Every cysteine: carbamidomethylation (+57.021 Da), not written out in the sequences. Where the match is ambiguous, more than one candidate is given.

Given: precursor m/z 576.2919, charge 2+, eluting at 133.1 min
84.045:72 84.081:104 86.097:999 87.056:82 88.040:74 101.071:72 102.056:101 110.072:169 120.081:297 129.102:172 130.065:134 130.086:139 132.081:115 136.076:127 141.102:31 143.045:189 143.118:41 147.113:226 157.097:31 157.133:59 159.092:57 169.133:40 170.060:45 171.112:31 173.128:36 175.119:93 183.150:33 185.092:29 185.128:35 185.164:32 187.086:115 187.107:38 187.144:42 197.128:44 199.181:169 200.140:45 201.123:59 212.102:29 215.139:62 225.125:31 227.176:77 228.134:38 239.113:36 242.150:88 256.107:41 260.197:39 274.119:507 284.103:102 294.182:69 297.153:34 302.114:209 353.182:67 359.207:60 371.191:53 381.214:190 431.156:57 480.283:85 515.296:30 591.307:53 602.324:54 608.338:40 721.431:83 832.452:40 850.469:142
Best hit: DWELQVSFK
ID confidence: 0.99
Monoisotopic mass: 1150.5659 Da
Matched intensity: 64%
Protein: L-type lectin-like domain-containing protein (ile-2, Q22170)
Protein positions: 101-109
Stretches of unproven order: D1-W2
Identified fragments:
84.05 Imm-E-H2O
84.08 Imm-K-NH3
86.10 Imm-L/I
88.04 a1
101.07 Imm-Q
102.06 Imm-E
120.08 Imm-F
129.10 y1-H2O
130.09 y1-NH3
147.11 y1
159.09 Imm-W
187.11 VS internal
200.14 QV-CO internal
228.13 QV internal
242.15 LQ internal
274.12 a2
284.10 b2-H2O
294.18 y2
302.11 b2
353.18 ELQ-H2O internal
371.19 ELQ internal
381.21 y3
431.16 b3
480.28 y4
608.34 y5
721.43 y6
832.45 y7-H2O
850.47 y7

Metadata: The study covers Caenorhabditis elegans and Homo sapiens. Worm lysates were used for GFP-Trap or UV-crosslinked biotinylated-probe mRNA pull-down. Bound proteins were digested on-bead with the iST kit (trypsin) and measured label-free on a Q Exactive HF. Protease used: trypsin. MS/MS on Q Exactive HF, fragmentation by HCD.